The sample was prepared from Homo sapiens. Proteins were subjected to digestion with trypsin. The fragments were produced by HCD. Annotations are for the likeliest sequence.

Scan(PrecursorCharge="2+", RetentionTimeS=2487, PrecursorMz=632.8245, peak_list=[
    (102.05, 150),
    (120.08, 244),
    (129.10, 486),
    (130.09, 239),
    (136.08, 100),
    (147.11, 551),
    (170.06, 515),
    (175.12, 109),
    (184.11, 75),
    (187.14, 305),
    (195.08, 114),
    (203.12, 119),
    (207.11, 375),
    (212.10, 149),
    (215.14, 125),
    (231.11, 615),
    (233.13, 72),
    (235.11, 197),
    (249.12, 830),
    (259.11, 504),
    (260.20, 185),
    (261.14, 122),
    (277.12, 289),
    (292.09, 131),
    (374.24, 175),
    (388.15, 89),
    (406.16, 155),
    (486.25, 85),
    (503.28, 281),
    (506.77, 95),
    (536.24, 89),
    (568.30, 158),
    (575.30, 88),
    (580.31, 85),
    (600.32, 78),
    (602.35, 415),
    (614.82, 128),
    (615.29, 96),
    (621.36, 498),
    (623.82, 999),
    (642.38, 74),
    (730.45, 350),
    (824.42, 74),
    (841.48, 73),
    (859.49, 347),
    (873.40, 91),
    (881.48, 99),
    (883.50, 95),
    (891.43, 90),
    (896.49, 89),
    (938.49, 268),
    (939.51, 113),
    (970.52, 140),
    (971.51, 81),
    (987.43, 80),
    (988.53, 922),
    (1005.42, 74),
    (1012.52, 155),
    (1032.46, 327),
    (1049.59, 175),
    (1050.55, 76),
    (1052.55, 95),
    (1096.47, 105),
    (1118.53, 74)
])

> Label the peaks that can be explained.
- 102.05: a1
- 120.08: imm(F)
- 129.10: y1-H2O
- 130.09: y1-NH3
- 147.11: y1
- 249.12: a2
- 259.11: b2-H2O
- 260.20: y2
- 277.12: b2
- 374.24: y3
- 388.15: b3-H2O
- 406.16: b3
- 486.25: y4-NH3
- 503.28: y4
- 568.30: y9++
- 602.35: y5
- 623.82: p-H2O++
- 730.45: y6
- 841.48: y7-H2O
- 859.49: y7
- 873.40: b7-H2O
- 970.52: y8-H2O
- 971.51: y8-NH3
- 987.43: b8-H2O
- 988.53: y8
- 1118.53: b9

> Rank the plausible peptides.
[Acetyl]-SFEEKVENLK
Probability correct: 0.99
Close rivals: none close

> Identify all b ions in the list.
b2, b3 and b9.

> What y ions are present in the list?
y1, y2, y3, y4, y5, y6, y7, y8 and y9.

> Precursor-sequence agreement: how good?
Against the calculated m/z of 632.8246, the error is -0.2 ppm.